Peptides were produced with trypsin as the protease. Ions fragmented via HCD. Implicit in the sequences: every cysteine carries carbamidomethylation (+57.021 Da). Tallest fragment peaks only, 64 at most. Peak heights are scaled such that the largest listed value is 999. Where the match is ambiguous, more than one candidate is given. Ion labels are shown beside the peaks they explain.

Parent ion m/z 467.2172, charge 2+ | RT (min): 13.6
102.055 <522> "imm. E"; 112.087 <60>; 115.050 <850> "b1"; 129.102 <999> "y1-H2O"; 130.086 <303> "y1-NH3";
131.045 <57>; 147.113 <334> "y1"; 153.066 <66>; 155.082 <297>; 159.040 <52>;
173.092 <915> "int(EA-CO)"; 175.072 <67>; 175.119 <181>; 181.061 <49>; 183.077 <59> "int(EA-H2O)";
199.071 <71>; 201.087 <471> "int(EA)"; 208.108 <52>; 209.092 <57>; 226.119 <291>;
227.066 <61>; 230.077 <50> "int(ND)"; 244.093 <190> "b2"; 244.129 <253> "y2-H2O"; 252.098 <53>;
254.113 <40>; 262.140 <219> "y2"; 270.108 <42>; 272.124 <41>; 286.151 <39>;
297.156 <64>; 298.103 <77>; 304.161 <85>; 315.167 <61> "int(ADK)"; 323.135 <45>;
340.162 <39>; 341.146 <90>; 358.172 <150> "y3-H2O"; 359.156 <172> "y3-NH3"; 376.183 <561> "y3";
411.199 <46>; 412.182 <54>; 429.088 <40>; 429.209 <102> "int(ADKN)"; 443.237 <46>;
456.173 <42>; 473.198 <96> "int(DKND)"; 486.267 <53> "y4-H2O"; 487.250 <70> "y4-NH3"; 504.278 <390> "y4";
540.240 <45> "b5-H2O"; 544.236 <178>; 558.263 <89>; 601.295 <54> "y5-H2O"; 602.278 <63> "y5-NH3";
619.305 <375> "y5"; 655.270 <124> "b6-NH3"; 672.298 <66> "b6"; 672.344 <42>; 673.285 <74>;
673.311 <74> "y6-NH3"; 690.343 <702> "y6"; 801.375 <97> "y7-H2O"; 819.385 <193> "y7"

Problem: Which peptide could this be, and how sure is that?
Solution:
1) [+43.0058]-AEADKNDK | 0.99

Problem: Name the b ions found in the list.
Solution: b1, b2 and b6.

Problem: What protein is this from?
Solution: Heat shock protein HSP 90-alpha (HSP90AA1, P07900), residues 650 to 657 (shared; other genes: 2).

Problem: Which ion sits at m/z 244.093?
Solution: m/z 244.093: b2, the first 2 residues (AE), charge 1+.

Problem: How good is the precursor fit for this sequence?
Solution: The calculated value is m/z 467.2172, and the resulting error is -0.1 ppm.